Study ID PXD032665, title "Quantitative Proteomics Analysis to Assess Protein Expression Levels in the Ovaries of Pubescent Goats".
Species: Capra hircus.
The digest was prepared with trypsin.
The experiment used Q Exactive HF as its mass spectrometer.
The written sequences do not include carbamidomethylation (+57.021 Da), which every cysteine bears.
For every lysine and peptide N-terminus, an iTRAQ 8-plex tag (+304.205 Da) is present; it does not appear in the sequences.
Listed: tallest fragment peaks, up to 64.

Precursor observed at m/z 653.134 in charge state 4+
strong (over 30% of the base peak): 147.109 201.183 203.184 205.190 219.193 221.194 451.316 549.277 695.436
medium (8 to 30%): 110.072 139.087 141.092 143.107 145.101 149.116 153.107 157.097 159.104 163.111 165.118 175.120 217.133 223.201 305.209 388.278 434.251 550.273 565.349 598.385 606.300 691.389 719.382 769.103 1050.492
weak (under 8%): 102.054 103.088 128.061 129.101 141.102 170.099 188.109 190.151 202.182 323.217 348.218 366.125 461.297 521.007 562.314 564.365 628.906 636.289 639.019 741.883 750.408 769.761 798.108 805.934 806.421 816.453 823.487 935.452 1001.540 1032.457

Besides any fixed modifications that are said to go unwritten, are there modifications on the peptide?
None to report.

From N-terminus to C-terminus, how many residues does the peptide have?
Peptide length = 12 residues.

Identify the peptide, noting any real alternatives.
EDGLSEDKKPFK
P(correct): 99%
Competing matches: none

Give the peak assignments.
695.436 y(3); 549.277 b(2); 451.316 y(1); 305.209 cleaved tag; 434.251 b(1); 606.300 b(3); 1050.492 b(7); 719.382 b(4); 598.385 y(2); 691.389 a(4); 935.452 b(6); 102.054 Imm-E; 741.883 b(8)^2; 639.019 b(9)^3; 806.421 b(5); 348.218 y(3)^2; 1032.457 b(7)-H2O; 564.365 y(4)^2

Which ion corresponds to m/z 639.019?
Ion: b(9)^3. m/z: 639.019. Corresponds to the first 9 residues (EDGLSEDKK), charge 3+.

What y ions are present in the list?
y1, y2, y3 and y4.